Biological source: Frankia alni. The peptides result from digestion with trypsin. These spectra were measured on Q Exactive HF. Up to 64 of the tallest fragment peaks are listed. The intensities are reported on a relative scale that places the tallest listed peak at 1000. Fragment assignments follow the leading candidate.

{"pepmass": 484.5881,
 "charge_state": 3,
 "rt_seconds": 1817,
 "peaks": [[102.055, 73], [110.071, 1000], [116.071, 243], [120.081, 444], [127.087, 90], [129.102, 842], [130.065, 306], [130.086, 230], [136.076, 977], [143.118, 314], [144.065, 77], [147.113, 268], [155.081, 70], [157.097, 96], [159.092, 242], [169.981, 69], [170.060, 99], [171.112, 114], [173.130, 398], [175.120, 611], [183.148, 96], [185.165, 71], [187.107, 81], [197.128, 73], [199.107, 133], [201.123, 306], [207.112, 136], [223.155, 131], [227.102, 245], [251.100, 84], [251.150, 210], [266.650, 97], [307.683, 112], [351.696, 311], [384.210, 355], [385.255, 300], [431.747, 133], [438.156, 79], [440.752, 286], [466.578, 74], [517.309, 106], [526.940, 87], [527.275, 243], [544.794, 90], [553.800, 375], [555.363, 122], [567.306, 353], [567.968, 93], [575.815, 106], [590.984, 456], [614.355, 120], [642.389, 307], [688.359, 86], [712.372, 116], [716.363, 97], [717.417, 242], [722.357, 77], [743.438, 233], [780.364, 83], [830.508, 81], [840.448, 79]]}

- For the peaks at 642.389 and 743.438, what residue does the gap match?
  Gap 101.049: threonine (T), residue mass 101.048.

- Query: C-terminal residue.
  R (arginine).

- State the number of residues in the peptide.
  Residues: 13.

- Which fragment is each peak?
  175.120 = y_1 +R, 385.255 = y_3 +PL, 555.363 = y_5 +AV, 642.389 = y_6 +S, 743.438 = y_7 +T, 440.752 = y_8(2+) +H, 553.800 = y_10(2+) +PE, 144.065 = b_1 +[Acetyl]-T, 431.747 = y_8-H2O(2+), 544.794 = y_10-H2O(2+), 227.102 = b_2-H2O, 116.071 = a_1, 102.055 = imm(E), 110.071 = imm(H)

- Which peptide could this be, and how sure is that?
  [Acetyl]-TTTPEHTSAVPLR
Chance of being right: 0.99